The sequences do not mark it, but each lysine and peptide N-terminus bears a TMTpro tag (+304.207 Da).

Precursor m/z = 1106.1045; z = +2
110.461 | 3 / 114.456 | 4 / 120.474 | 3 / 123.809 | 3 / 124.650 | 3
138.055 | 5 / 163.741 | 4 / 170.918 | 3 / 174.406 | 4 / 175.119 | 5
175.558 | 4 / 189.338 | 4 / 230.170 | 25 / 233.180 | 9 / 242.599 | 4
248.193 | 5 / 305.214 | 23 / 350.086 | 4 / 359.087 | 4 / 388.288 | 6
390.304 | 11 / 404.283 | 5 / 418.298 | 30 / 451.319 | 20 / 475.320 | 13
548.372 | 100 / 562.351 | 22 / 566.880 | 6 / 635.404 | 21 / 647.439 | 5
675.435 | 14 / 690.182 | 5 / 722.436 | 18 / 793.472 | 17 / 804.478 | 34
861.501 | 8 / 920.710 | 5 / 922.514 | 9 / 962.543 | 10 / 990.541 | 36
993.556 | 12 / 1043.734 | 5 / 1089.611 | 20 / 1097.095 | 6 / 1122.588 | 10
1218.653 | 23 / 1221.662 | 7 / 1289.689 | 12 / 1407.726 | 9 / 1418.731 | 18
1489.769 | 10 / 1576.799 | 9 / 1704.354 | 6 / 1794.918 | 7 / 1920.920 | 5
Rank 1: LGSLEGEVEAEASSPK, almost certain, 99%
Elemental formula: C83[13C]14H161N19[15N]4O34; Explained intensity: 78%; Bonds covered: 15 of 15; Protein: AHNAK nucleoprotein (Ahnak, E9Q616); Location: 5523-5538; Organism: Mus musculus; Observed mass: 2210.194 Da; Cleavage: one end was not made by the enzyme; Order taken from the database: none
Annotated peaks: 305.214 [cleaved tag] | 390.304 [a1] | 418.298 [b1] | 451.319 [y1] | 475.320 [b2] | 548.372 [y2] | 562.351 [b3] | 635.404 [y3] | 647.439 [a4] | 675.435 [b4] | 722.436 [y4] | 793.472 [y5] | 804.478 [b5] | 861.501 [b6] | 922.514 [y6] | 962.543 [a7] | 990.541 [b7] | 993.556 [y7] | 1089.611 [b8] | 1097.095 [prec-18^2+] | 1122.588 [y8] | 1218.653 [b9] | 1221.662 [y9] | 1289.689 [b10] | 1407.726 [y11] | 1418.731 [b11] | 1489.769 [b12] | 1576.799 [b13]

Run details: Organism: Mus musculus. Recorded for this sample: strain: C57BL/6J; genotype: wild type; mixed in run: ages 6, 15, 24 and 30 months. Cleavage enzyme: trypsin. Mass spectrometer: Orbitrap Fusion Lumos.